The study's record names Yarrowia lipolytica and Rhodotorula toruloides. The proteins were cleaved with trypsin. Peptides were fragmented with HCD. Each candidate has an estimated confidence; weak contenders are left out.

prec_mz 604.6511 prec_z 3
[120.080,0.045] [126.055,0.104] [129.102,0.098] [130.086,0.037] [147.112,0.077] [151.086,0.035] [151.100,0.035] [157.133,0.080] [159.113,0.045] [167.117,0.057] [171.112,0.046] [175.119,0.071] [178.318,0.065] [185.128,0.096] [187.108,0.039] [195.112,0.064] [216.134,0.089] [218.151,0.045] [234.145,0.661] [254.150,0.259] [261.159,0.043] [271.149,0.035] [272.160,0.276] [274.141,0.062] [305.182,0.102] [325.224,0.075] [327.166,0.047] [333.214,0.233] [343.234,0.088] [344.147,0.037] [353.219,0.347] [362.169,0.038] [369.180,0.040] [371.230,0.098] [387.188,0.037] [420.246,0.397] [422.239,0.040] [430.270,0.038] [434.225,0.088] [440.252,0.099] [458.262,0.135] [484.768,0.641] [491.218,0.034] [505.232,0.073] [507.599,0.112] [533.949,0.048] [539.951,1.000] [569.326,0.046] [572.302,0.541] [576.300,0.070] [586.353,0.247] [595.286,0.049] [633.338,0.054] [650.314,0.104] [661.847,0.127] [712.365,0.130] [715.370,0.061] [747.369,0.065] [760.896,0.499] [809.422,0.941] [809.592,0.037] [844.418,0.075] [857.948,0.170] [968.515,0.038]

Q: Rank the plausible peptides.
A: PPPPTGPAEPRPGEGISR
Estimated probability: 99%

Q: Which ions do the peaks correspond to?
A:
a2: 167.117
y1: 175.119
b2: 195.112
internal TGPA: 327.166
internal EGIS: 387.188
y9^2: 484.768
y15^3: 507.599
y16^3: 539.951
y17^3: 572.302
y11-NH3^2: 576.300
y12^2: 633.338
y13^2: 661.847
y14^2: 712.365
b8: 715.370
y15^2: 760.896
y16^2: 809.422
b9: 844.418
y17^2: 857.948
y9: 968.515